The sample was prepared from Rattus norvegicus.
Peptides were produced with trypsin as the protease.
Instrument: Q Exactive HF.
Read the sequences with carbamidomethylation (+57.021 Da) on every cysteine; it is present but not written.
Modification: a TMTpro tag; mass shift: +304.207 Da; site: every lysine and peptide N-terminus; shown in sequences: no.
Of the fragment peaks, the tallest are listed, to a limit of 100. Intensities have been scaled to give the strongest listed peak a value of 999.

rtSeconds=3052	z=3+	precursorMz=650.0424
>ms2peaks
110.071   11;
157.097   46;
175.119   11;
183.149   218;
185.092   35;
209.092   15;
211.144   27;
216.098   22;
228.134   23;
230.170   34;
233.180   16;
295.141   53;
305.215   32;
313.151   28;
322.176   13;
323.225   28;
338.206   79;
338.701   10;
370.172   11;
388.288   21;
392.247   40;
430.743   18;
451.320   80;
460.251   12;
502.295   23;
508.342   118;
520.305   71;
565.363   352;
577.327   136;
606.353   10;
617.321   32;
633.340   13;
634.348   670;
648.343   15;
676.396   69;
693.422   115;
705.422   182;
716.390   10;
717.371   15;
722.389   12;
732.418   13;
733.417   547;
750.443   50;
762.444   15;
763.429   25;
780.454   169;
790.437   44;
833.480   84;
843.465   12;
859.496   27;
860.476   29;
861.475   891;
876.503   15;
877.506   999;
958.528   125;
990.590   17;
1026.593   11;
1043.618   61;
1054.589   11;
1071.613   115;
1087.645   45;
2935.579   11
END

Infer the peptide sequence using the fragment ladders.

Neutral precursor mass: 1947.105 Da, from m/z 650.0424 at charge 3+.

y series, C-terminal residue first, counted from water plus a proton (19.018):
y1 451.320: +432.302 = K(+304.21)
y2 508.342: +57.022 = G
y3 565.363: +57.021 = G
y4 693.422: +128.059 = Q
y5 780.454: +87.032 = S
y6 877.506: +97.052 = P
y7 990.590: +113.084 = L/I
y8 1087.645: +97.055 = P
From the last y ion to the whole peptide (MH+): 860.47 = a gap that this step does not resolve

b ladder (N-terminus first), start = proton (1.007):
b1 392.247: +391.240 = S with the terminal +304.21
b2 520.305: +128.058 = Q
b3 577.327: +57.022 = G
b4 634.348: +57.021 = G
b5 733.417: +99.069 = V
b6 861.475: +128.058 = Q
b7 958.528: +97.053 = P
b8 1071.613: +113.085 = L/I

Matched peptide: SQGGVQPIPSQGGK. Calculated mass: 1947.103 Da. The steps do not tell L from I, so the letters chosen there are not shown by the ladders.

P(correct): 99%
Peak labels: 157.097 internal GV, 183.149 internal PI-CO, 185.092 internal PS, 211.144 internal PI, 216.098 internal SQ, 228.134 internal VQ, 295.141 internal PSQ-H2O, 305.215 intact tag, 313.151 internal PSQ, 338.701 y4-NH3++, 370.172 internal PSQG, 392.247 b1+, 430.743 y6-NH3++, 451.320 y1+, 502.295 b2-H2O+, 508.342 y2+, 520.305 b2+, 565.363 y3+, 577.327 b3+, 606.353 a4+, 617.321 b4-NH3+, 634.348 b4+, 676.396 y4-NH3+, 693.422 y4+, 705.422 a5+, 716.390 b5-NH3+, 733.417 b5+, 762.444 y5-H2O+, 763.429 y5-NH3+, 780.454 y5+, 833.480 a6+, 843.465 b6-H2O+, 859.496 y6-H2O+, 860.476 y6-NH3+, 861.475 b6+, 877.506 y6+, 958.528 b7+, 990.590 y7+, 1043.618 a8+, 1054.589 b8-NH3+, 1071.613 b8+, 1087.645 y8+